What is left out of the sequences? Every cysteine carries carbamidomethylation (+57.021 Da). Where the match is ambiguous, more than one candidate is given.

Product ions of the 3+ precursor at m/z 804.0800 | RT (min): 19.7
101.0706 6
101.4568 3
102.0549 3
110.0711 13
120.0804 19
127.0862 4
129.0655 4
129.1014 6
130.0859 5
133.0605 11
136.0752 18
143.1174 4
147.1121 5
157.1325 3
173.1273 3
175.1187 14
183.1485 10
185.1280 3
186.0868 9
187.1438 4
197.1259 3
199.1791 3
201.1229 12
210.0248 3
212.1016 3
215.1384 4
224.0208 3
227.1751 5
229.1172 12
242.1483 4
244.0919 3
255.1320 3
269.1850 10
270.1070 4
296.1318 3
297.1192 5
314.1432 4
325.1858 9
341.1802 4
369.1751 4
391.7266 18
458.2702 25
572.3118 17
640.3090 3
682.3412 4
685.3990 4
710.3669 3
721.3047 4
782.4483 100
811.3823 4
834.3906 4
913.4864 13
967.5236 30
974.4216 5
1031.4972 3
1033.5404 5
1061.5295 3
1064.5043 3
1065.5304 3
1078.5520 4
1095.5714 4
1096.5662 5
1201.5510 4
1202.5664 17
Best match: GPN[+0.9840]VLAEEYLDIQGQPINPSVR (very likely)
Monoisotopic mass: 2409.2176 Da
Intensity explained: 65%
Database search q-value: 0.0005
Measured neutral mass: 2409.218 Da
Residues whose order the peaks leave open: G1-N3, L5-E7, Y9-D11, G14-Q15, P19-V21
Peak labels:
782.4483	y7
967.5236	y9
458.2702	y4
391.7266	y7(2+)
136.0752	immonium Y
1202.5664	b11
572.3118	y5
175.1187	y1
201.1229	int LD-28
229.1172	int LD
325.1858	int PIN
186.0868	int QG
101.0706	immonium Q
1096.5662	y10 iso1
1095.5714	y10
811.3823	b8
127.0862	a2
314.1432	int QGQ
369.1751	b4
682.3412	b7
242.1483	int IQ
270.1070	b3
341.1802	a4
685.3990	y6
1078.5520	y10-17
102.0549	immonium E
212.1016	int NP
185.1280	int LA
157.1325	int LA-28

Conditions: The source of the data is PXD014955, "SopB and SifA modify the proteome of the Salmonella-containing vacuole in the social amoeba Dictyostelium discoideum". The study's record names Dictyostelium discoideum and Salmonella enterica subsp. enterica serovar Typhimurium str. 14028S. Recorded for this sample: fraction: gel slice 5. The proteins were cleaved with trypsin. Acquired on Q Exactive with HCD.